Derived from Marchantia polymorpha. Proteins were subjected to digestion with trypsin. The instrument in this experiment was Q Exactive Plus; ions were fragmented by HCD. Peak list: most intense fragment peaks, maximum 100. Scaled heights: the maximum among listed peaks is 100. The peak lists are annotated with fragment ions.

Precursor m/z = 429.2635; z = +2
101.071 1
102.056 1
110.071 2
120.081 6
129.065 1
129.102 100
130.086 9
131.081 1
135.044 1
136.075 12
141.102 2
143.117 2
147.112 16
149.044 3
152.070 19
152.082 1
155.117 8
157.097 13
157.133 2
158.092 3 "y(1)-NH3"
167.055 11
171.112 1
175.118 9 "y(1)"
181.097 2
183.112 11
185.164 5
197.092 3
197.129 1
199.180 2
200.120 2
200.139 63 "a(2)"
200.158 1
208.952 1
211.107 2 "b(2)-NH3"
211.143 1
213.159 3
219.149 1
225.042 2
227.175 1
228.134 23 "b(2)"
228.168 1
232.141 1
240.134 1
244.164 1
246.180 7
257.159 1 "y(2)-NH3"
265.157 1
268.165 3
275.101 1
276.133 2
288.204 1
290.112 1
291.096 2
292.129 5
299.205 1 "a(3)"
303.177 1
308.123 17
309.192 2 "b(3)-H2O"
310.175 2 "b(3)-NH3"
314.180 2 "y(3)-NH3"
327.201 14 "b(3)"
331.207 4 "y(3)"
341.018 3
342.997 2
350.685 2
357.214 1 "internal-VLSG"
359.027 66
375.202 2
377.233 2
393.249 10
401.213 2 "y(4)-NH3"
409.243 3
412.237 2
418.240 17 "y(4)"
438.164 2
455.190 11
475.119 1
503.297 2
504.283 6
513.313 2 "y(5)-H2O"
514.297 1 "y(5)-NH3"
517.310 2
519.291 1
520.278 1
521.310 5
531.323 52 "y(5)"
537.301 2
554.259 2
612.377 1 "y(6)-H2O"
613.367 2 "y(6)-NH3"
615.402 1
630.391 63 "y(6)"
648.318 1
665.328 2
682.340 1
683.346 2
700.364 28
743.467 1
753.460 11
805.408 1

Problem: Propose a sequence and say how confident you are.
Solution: NLVLSGVR
Estimated confidence: near certain, 99%
Alternative assignments: none in contention

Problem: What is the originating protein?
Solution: Ubiquitin-activating enzyme E1 C-terminal domain-containing protein (AXG93_2036s1040, A0A176VYH8), residues 59 to 66.